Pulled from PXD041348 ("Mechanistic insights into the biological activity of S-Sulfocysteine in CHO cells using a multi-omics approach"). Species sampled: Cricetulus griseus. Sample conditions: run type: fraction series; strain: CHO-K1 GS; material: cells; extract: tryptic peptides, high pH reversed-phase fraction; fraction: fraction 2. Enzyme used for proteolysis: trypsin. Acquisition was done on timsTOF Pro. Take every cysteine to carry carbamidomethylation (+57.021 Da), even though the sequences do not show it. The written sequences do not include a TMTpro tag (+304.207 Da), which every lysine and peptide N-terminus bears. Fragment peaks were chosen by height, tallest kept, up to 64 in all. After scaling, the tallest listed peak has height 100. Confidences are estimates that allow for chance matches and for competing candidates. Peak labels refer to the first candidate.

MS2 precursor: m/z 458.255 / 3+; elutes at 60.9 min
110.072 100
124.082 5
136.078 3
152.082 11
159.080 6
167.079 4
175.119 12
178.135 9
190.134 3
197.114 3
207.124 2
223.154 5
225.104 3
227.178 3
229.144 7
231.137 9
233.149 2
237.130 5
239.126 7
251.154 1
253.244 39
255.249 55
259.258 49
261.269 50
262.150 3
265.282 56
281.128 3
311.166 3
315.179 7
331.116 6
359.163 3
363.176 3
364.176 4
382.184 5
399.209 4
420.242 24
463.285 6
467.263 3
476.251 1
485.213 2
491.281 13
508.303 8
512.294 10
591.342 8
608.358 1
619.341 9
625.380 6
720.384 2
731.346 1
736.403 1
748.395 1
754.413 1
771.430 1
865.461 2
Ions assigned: [(175.119, "y1 +R"), (262.150, "y2 +S"), (399.209, "y3 +H"), (512.294, "y4 +L"), (625.380, "y5 +I"), (754.413, "y6 +E"), (420.242, "b1 +D"), (491.281, "b2 +A"), (619.341, "b3 +Q"), (382.184, "y3-17"), (608.358, "y5-17"), (736.403, "y6-18"), (865.461, "y7-17"), (731.346, "b4-17"), (463.285, "a2"), (591.342, "a3"), (110.072, "immonium H")]
Potential peptides:
  DAQEILHSR (very strong)
Molecular formula: C52[13C]7H98N16[15N]2O19 | Calculated mass: 1371.7431 Da | Matched intensity: 35% | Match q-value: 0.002 | From protein: Protein transport protein SEC23 (Sec23a, G3HGF9) | Position in protein: 691-699 | Neutral mass: 1371.743 Da